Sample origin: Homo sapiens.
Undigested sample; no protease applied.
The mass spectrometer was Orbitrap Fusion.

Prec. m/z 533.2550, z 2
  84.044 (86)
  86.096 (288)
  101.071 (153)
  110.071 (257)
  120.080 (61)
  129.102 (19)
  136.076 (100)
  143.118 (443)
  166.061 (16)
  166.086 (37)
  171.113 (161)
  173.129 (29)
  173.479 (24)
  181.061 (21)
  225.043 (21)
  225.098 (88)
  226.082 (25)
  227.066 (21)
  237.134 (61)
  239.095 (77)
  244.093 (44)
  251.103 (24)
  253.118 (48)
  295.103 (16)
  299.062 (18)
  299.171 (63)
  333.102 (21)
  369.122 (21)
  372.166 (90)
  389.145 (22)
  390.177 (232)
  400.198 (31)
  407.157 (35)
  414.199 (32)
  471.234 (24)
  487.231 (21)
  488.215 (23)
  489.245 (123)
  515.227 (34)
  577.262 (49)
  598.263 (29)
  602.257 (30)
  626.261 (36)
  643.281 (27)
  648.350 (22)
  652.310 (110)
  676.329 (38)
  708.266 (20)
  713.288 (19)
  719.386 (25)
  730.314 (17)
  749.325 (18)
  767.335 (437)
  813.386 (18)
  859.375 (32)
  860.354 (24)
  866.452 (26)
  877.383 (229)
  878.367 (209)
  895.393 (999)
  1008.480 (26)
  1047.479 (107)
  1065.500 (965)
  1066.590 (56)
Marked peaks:
84.044: Imm-Q-NH3
86.096: Imm-L/I
101.071: Imm-Q
110.071: Imm-H
120.080: Imm-F
136.076: Imm-Y
143.118: a2
166.086: y1
171.113: b2
225.098: internal-HS
237.134: internal-VH
244.093: internal-QD
253.118: y2
299.171: b3
372.166: y3-H2O
390.177: y3
400.198: internal-YVH
407.157: internal-QDY
414.199: b4
471.234: y4-H2O
487.231: internal-YVHS
489.245: y4
515.227: internal-DYVH
577.262: b5
652.310: y5
676.329: b6
749.325: y6-H2O
767.335: y6
813.386: b7
877.383: y7-H2O
878.367: y7-NH3
895.393: y7
1008.480: y8
1065.500: p
Possible sequences:
* GLQDYVHSF, probability 0.99
Modifications: none
Molecular formula: C49H68N12O15
Calculated mass: 1064.4927 Da
Mass error: +2.6 ppm
Intensity explained: 87%
Bonds covered: 8 of 8
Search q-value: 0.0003
Protein: Ankyrin repeat and SAM domain-containing protein 1A (ANKS1A, Q92625)
Neutral mass: 1064.495 Da
Order not fixed by the main ion series: none